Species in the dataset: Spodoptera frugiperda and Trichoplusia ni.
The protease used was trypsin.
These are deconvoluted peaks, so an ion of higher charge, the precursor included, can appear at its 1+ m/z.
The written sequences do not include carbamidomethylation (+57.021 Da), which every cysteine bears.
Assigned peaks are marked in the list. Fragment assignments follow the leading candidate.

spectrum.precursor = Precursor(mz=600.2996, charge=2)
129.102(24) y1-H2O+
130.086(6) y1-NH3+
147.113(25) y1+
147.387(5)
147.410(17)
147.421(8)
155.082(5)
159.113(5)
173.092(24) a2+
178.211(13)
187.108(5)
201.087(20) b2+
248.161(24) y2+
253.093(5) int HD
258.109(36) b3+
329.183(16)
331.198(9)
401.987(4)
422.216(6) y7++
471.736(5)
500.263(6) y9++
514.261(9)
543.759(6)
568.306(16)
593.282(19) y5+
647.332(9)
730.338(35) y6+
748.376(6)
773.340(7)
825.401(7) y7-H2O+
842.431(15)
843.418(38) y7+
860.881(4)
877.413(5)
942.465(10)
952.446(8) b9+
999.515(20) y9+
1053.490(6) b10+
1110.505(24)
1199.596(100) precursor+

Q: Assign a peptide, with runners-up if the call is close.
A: AEGVLHDTETK [confident, 99%]

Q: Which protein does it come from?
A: Heat shock 70 kDa protein cognate 5 (LOC118278928, A0A5Q0TYX6, Spodoptera frugiperda), residues 592 to 602 (shared; other genes: 3).

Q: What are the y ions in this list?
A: y1, y2, y5, y6, y7 and y9.

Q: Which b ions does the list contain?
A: b2, b3, b9 and b10.

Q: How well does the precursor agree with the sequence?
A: We calculate m/z 600.2988, so the error is +1.4 ppm.